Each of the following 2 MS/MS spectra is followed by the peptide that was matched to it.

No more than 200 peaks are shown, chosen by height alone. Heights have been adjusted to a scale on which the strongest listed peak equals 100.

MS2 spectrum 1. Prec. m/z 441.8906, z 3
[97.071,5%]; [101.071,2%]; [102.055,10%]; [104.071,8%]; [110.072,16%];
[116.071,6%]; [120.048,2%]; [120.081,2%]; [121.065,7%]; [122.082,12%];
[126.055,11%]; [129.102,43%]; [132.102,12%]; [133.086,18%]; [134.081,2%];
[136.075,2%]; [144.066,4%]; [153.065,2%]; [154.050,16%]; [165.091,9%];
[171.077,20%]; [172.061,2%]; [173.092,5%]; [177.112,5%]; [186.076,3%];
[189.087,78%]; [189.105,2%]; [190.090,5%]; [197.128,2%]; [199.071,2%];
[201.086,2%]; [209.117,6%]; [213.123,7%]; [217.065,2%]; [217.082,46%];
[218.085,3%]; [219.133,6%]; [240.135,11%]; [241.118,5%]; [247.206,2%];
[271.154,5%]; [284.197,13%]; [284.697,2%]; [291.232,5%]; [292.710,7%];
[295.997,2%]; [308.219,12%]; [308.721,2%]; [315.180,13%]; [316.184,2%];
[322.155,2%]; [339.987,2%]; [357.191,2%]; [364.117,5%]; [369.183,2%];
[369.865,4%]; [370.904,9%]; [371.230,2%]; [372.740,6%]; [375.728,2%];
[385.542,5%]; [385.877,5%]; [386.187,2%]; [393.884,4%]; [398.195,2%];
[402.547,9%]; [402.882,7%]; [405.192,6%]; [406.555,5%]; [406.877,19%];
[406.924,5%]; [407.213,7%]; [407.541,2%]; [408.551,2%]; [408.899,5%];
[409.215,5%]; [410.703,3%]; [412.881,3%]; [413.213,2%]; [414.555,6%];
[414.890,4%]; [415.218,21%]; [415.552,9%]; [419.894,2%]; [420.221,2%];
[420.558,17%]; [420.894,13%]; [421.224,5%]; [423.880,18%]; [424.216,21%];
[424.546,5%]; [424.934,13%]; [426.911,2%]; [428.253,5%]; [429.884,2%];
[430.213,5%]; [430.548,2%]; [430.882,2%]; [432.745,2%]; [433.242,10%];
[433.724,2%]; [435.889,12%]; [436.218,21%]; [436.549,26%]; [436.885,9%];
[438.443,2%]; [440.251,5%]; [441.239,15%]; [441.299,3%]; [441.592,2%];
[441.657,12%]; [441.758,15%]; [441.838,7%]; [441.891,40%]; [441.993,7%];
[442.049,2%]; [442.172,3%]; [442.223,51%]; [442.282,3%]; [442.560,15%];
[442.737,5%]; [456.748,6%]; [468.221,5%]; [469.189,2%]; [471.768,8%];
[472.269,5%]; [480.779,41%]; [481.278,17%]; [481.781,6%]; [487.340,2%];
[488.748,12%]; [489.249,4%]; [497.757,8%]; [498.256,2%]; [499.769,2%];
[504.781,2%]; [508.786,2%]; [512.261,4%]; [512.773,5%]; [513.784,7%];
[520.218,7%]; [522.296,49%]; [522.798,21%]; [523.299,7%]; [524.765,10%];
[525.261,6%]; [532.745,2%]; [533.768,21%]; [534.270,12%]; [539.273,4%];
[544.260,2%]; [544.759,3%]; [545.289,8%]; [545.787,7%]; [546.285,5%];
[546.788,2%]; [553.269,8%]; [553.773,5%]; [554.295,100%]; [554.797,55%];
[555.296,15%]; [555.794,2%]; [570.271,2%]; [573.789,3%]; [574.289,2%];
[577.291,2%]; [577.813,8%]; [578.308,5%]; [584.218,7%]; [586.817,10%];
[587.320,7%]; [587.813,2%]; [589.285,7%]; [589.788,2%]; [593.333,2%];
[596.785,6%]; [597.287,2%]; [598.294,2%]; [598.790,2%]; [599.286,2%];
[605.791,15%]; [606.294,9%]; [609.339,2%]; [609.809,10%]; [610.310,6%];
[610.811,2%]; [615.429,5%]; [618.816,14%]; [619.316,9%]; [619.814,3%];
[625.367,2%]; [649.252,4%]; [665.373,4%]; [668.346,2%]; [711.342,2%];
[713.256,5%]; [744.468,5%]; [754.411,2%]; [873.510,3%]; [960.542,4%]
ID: SEM[Oxidation]SEEKRAKL
ID confidence: 0.99
Mods: oxidation on M3; Precursor mass error: -0.0 ppm
Identified fragments: 554.295: y9^2+, 189.087: a2, 554.797: y9^2+ 13C, 522.296: y9-64^2+, 217.082: b2, 480.779: y8^2+, 441.891: precursor^3+, 436.549: precursor-17^3+ 13C, 522.798: y9-64^2+ 13C, 436.218: precursor-17^3+, 481.278: y8^2+ 13C, 420.558: precursor-64^3+, 555.296: y9^2+ 13C2, 618.816: y10^2+, 420.894: precursor-64^3+ 13C, 132.102: y1, 308.219: y5^2+, 435.889: precursor-18^3+, 102.055: immonium E, 609.809: y10-18^2+, 586.817: y10-64^2+, 619.316: y10^2+ 13C, 436.885: precursor-17^3+ 13C2, 471.768: y8-18^2+, 545.289: y9-18^2+, 523.299: y9-64^2+ 13C2, 587.320: y10-64^2+ 13C, 545.787: y9-18^2+ 13C, 481.781: y8^2+ 13C2, 372.740: y6^2+, 596.785: b10^2+, 610.310: y10-18^2+ 13C, 744.468: y6, 615.429: y5, 421.224: precursor-64^3+ 13C2, 546.285: y9-18^2+ 13C2, 190.090: a2 13C, 364.117: b3, 472.269: y8-18^2+ 13C, 428.253: y7-18^2+, 369.865: y9^3+, 960.542: y8, 218.085: b2 13C, 412.881: y10^3+, 873.510: y7, 619.814: y10^2+ 13C2, 597.287: b10^2+ 13C, 199.071: b2-18, 610.811: y10-18^2+ 13C2, 555.794: y9^2+ 13C3, 308.721: y5^2+ 13C, 546.788: y9-18^2+ 13C3, 413.213: y10^3+ 13C, 487.340: y4, 532.745: b9^2+

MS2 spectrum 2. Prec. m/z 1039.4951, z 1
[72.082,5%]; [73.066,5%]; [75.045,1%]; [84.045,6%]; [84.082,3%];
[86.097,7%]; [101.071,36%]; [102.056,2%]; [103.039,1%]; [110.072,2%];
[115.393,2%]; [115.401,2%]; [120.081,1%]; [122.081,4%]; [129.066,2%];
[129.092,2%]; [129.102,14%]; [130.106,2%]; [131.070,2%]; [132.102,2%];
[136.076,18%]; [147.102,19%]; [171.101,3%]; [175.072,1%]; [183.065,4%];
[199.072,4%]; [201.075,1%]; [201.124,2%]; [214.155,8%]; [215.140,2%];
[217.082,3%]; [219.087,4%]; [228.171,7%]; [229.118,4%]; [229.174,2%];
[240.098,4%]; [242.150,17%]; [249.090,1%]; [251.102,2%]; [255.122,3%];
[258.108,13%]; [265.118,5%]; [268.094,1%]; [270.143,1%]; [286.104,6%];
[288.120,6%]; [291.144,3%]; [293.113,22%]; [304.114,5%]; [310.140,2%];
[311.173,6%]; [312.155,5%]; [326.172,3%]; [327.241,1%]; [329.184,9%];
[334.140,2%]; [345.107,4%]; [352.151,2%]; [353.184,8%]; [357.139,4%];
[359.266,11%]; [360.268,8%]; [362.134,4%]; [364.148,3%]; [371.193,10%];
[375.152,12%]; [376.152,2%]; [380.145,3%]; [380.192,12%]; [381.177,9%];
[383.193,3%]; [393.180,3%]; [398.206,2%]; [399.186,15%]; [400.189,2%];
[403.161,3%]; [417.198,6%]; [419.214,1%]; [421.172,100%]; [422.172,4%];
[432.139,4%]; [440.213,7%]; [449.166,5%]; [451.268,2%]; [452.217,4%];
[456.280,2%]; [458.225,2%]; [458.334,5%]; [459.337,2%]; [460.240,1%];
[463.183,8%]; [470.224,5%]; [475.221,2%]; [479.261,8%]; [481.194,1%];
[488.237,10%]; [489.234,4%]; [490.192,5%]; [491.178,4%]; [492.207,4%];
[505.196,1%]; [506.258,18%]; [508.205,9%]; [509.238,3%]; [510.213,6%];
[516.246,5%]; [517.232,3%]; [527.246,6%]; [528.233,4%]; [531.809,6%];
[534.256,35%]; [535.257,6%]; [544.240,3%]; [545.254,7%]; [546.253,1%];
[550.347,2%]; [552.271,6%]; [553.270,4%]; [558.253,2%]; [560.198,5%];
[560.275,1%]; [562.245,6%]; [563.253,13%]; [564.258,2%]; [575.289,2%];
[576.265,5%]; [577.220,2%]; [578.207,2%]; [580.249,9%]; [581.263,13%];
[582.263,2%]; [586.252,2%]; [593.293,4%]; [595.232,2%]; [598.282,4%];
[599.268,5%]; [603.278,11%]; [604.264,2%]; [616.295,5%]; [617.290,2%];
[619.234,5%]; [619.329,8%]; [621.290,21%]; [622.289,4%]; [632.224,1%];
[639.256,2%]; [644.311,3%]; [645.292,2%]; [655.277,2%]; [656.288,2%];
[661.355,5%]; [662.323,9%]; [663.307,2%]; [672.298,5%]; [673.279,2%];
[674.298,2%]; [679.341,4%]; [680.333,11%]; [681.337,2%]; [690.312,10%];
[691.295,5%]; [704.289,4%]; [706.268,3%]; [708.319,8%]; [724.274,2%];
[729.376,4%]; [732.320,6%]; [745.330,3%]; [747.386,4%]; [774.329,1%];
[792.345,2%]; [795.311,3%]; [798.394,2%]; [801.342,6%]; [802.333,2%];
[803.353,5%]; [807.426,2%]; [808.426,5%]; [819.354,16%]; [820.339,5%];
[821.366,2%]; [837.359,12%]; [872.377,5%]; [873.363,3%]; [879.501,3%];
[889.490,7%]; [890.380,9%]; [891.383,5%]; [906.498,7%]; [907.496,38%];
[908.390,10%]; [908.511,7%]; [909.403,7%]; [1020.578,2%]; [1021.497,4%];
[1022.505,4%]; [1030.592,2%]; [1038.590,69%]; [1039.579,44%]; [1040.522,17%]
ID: YEQLSSEAL
ID confidence: 0.99
Mods: none; Precursor mass error: +0.8 ppm
Identified fragments: 421.172: b3, 101.071: immonium Q, 534.256: b4, 293.113: b2, 621.290: b5, 136.076: immonium Y, 506.258: a4, 819.354: b7-18, 375.152: SSEA internal, 837.359: b7, 603.278: b5-18, 371.193: EQL internal, 488.237: y5-18, 690.312: b6-18, 908.390: b8, 890.380: b8-18, 329.184: QLS internal, 708.319: b6, 619.329: y6, 353.184: EQL-18 internal, 86.097: immonium L/I, 288.120: SEA internal, 311.173: QLS-18 internal, 84.045: immonium E-18, 286.104: SSE-18 internal, 535.257: b4 13C, 417.198: LSSE internal, 265.118: a2, 304.114: SSE internal, 516.246: b4-18, 691.295: b6-17, 820.339: b7-17, 891.383: b8-18 13C, 729.376: y7-18, 593.293: a5, 747.386: y7, 422.172: b3 13C, 622.289: b5 13C, 393.180: a3, 517.232: b4-17, 132.102: y1, 604.264: b5-17, 376.152: SSEA internal 13C, 102.056: immonium E, 458.225: EQLS internal, 419.214: y4

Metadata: Species: Homo sapiens. The sample: strain: HMy2.C1R transfected with HLA-B*40:02; material: B lymphoblastoid cells; extract: HLA class I-bound peptides (W6/32 immunoaffinity, acid elution). The samples were not digested with a protease. The fragmentation method was HCD, and the measurements were made on Q Exactive.